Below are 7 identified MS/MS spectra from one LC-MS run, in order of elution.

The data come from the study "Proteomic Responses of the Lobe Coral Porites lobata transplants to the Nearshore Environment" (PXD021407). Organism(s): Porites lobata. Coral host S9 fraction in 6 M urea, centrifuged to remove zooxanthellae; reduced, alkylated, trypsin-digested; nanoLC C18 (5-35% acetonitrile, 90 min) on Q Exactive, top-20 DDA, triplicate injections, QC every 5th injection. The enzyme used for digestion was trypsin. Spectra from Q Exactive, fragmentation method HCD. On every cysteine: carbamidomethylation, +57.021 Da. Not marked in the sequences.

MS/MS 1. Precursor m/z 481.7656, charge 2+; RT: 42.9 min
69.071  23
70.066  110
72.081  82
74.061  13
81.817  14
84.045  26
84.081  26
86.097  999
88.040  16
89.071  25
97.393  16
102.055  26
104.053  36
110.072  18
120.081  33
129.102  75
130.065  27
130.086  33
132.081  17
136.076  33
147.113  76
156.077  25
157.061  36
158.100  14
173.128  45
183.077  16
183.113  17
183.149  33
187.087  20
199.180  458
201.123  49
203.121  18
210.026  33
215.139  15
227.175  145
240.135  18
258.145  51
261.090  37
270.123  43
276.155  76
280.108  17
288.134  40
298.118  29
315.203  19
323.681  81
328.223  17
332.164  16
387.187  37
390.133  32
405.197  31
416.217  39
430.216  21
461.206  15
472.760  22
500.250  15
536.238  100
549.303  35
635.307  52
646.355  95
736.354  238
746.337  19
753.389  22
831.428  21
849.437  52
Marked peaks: y1 +K (147.113), y2 +E (276.155), y3 +E (405.197), y4 +M (536.238), y5 +V (635.307), y6 +T (736.354), y7 +L (849.437), b2 +IL (227.175), b3 +T (328.223), y1-18 (129.102), y1-17 (130.086), y2-18 (258.145), y3-18 (387.187), y7-18 (831.428), y7-18^2+ (416.217), a2 (199.180), precursor-18^2+ (472.760), internal TV-28 (173.128), internal TV-18 (183.113), internal TV (201.123), internal LT (215.139), internal ME (261.090), internal TVM (332.164), internal MEE (390.133), internal TVME (461.206), V immonium (72.081), T immonium (74.061), E-18 immonium (84.045), K-17 immonium (84.081), L/I immonium (86.097), E immonium (102.055), M immonium (104.053)
Best match: ILTVMEEK (prob. 99%)
Modified residues: none
Chemical formula: C42H75N9O14S
Calculated monoisotopic mass: 961.5154 Da

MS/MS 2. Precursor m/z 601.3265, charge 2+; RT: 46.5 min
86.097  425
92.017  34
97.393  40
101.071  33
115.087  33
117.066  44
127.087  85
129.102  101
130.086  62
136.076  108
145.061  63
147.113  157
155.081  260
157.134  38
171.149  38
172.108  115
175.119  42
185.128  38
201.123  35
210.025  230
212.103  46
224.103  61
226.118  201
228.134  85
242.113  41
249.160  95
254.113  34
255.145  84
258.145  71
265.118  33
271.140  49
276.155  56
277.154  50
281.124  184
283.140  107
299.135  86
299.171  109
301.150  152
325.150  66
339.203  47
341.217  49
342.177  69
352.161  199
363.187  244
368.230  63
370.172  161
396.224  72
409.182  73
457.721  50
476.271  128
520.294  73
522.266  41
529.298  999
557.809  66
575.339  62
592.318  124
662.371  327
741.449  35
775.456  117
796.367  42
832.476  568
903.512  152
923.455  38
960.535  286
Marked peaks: y1 +K (147.113), y2 +E (276.155), y3 +S (363.187), y4 +L (476.271), y5 +V (575.339), y6 +S (662.371), y7 +I (775.456), y8 +G (832.476), y9 +A (903.512), y10 +G (960.535), y11^2+ +P (529.298), y12^2+ +G (557.809), b2 +SG (145.061), b3 +P (242.113), b4 +G (299.135), b5 +A (370.172), y1-18 (129.102), y1-17 (130.086), y2-18 (258.145), y11-18^2+ (520.294), b3-18 (224.103), b4-18 (281.124), b5-18 (352.161), b6-18 (409.182), b7-18 (522.266), a2 (117.066), a4 (271.140), a5 (342.177), precursor-18^2+ (592.318), internal GP-28 (127.087), internal GP (155.081), internal IS (201.123), internal GPG (212.103), internal PGA (226.118), internal GPGA (283.140), internal GAGI (299.171), internal PGAGI (396.224), L/I immonium (86.097)
Best match: SGPGAGISVLSEK (prob. 99%)
Modified residues: none
Chemical formula: C51H88N14O19
Calculated monoisotopic mass: 1200.6350 Da
Source protein: Macro domain-containing protein (PLOB_00001435, A0ABN8Q2Z4)
Position in protein: 632-644
Protein's organism: Porites lobata

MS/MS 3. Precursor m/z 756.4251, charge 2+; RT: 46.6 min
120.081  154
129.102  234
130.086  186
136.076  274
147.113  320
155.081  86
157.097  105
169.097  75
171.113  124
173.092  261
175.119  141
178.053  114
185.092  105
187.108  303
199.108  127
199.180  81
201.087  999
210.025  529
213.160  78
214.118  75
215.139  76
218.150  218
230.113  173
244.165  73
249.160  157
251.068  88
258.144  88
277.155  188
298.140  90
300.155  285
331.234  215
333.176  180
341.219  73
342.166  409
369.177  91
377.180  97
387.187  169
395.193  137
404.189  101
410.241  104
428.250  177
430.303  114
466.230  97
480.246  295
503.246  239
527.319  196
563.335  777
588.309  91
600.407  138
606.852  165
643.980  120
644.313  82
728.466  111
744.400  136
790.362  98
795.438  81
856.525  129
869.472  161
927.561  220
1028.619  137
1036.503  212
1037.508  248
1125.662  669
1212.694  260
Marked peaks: y1 +K (147.113), y2 +A (218.150), y3 +L (331.234), y4 +V (430.303), y6 +GL (600.407), y7 +Q (728.466), y8 +Q (856.525), y9 +A (927.561), y10 +T (1028.619), y11 +P (1125.662), y11^2+ (563.335), y12 +S (1212.694), y12^2+ (606.852), b2 +AE (201.087), b3 +V (300.155), b4 +S (387.187), y1-18 (129.102), y1-17 (130.086), b4-18 (369.177), b5-18 (466.230), a2 (173.092), internal SP-28 (157.097), internal VS-18 (169.097), internal GL (171.113), internal SP (185.092), internal VS (187.108), internal PT (199.108), internal LV (213.160)
Best match: AEVSPTAQQGLVLAK (prob. 99%)
Modified residues: none
Chemical formula: C66H114N18O22
Calculated monoisotopic mass: 1510.8355 Da
Source protein: Bcl-2 Bcl-2 homology region 1-3 domain-containing protein (PLOB_00036292, A0ABN8P3C4)
Position in protein: 10-24
Protein's organism: Porites lobata

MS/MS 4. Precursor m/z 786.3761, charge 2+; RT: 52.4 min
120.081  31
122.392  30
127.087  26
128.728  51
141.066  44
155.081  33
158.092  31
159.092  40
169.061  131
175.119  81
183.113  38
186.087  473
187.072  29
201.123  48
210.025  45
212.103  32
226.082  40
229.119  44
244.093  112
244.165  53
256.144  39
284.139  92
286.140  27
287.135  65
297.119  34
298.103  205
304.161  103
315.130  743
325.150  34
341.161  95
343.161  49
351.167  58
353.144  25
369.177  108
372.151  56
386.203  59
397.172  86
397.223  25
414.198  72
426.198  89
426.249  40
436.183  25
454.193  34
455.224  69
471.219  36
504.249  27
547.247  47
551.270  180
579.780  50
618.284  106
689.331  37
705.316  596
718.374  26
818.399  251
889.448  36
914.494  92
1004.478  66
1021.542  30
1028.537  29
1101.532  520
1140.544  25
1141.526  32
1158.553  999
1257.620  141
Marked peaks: y1 +R (175.119), y2 +E (304.161), y4 +NE (547.247), y5 +A (618.284), y6 +S (705.316), y7 +I (818.399), y8 +W (1004.478), y9 +P (1101.532), y9^2+ (551.270), y10 +G (1158.553), y10^2+ (579.780), y11 +V (1257.620), b2 +AN (186.087), b3 +E (315.130), b4 +V (414.198), b5 +G (471.219), y10-18 (1140.544), y10-17 (1141.526), b2-17 (169.061), b3-18 (297.119), b3-17 (298.103), b4-17 (397.172), b5-17 (454.193), a2 (158.092), a3 (287.135), a4 (386.203), internal GP-28 (127.087), internal GP (155.081), internal IS-18 (183.113), internal IS (201.123), internal NE-18 (226.082), internal EV (229.119), internal NE (244.093), internal PW-28 (256.144), internal PW (284.139), internal EVG (286.140), internal NEV-18 (325.150), internal GPW (341.161), internal NEV (343.161), internal PWI (397.223), W immonium (159.092)
Best match: ANEVGPWISANEER (prob. 99%)
Modified residues: none
Chemical formula: C67H102N20O24
Calculated monoisotopic mass: 1570.7376 Da
Source protein: Alpha-actinin (PLOB_00047588, A0ABN8PTB9)
Position in protein: 629-642
Protein's organism: Porites lobata

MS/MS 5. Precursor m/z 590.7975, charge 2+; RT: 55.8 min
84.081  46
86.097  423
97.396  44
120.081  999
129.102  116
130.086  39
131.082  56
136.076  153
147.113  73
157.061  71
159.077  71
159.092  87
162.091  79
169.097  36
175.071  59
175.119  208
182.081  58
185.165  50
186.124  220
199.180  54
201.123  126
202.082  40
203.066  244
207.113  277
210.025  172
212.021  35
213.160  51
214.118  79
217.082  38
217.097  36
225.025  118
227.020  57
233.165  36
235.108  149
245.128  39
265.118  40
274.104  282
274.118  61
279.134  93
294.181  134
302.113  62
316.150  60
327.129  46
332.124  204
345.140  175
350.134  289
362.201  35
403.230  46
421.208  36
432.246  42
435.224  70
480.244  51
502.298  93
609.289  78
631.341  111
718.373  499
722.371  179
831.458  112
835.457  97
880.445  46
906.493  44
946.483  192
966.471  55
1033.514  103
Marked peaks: y1 +R (175.119), y3 +ID (403.230), y4 +V (502.298), y5 +E (631.341), y6 +S (718.373), y7 +I (831.458), y8 +D (946.483), y9 +S (1033.514), b2 +FS (235.108), b3 +D (350.134), b2-18 (217.097), b3-18 (332.124), a2 (207.113), internal SD-28 (175.071), internal VI-28 (185.165), internal IS (201.123), internal SD (203.066), internal VI (213.160), internal SE (217.082), internal SDI (316.150), L/I immonium (86.097), F immonium (120.081)
Best match: FSDISEVIDR (prob. 99%)
Modified residues: none
Chemical formula: C51H81N13O19
Calculated monoisotopic mass: 1179.5772 Da
Source protein: Aldehyde dehydrogenase domain-containing protein (PLOB_00003961, A0ABN8Q9A4)
Position in protein: 391-400
Protein's organism: Porites lobata

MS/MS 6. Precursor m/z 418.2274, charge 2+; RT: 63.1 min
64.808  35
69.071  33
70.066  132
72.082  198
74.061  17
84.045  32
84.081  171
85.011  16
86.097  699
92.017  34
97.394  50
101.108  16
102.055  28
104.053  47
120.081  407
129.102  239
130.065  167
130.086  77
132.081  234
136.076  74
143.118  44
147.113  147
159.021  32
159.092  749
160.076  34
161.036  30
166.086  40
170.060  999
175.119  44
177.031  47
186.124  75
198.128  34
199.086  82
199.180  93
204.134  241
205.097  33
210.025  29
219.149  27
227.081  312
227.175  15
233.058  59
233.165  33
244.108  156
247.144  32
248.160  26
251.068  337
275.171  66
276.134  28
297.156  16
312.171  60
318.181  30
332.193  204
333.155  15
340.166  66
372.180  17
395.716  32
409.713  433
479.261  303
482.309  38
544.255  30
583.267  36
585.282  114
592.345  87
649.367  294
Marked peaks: y1 +K (147.113), y2 +G (204.134), y3 +A (275.171), y4 +G (332.193), y5 +F (479.261), y6 +I (592.345), y7 +G (649.367), b2 +WG (244.108), y1-18 (129.102), y1-17 (130.086), y2-18 (186.124), precursor-17^2+ (409.713), internal FG (205.097), internal FGA (276.134), internal GIF (318.181), internal FGAG (333.155), K-17 immonium (84.081), L/I immonium (86.097), K immonium (101.108), F immonium (120.081), W immonium (159.092)
Best match: WGIFGAGK (prob. 99%)
Modified residues: none
Chemical formula: C41H58N10O9
Calculated monoisotopic mass: 834.4388 Da
Source protein: Trans-1,2-dihydrobenzene-1,2-diol dehydrogenase (PLOB_00003813, A0ABN8QC00)
Position in protein: 8-15
Protein's organism: Porites lobata

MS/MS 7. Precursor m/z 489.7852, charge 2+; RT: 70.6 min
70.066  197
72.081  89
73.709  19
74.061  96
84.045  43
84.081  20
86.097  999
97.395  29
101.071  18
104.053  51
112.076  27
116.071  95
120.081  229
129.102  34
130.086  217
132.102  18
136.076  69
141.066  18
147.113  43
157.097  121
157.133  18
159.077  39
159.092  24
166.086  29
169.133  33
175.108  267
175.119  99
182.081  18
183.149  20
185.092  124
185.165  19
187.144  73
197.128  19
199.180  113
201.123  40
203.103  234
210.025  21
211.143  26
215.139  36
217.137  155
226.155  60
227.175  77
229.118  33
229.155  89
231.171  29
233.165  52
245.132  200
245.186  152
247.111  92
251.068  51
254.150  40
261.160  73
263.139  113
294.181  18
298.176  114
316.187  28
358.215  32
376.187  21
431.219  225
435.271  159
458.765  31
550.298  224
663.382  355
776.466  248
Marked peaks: y1 +R (175.119), y3 +FI (435.271), y4 +D (550.298), y5 +I (663.382), y6 +I (776.466), b2 +TT (203.103), b3 +I (316.187), b2-18 (185.092), b3-18 (298.176), a1 (74.061), a2 (175.108), internal TI-28 (187.144), internal TI-18 (197.128), internal II-28 (199.180), internal ID-28 (201.123), internal TI (215.139), internal II (227.175), internal ID (229.118), internal FI-28 (233.165), internal FI (261.160), internal IDF (376.187), L/I immonium (86.097), F immonium (120.081)
Best match: TTIIDFIR (prob. 99%)
Modified residues: none
Chemical formula: C45H75N11O13
Calculated monoisotopic mass: 977.5546 Da
Source protein: Uncharacterized protein (PLOB_00009772, A0ABN8NFL1)
Position in protein: 678-685
Protein's organism: Porites lobata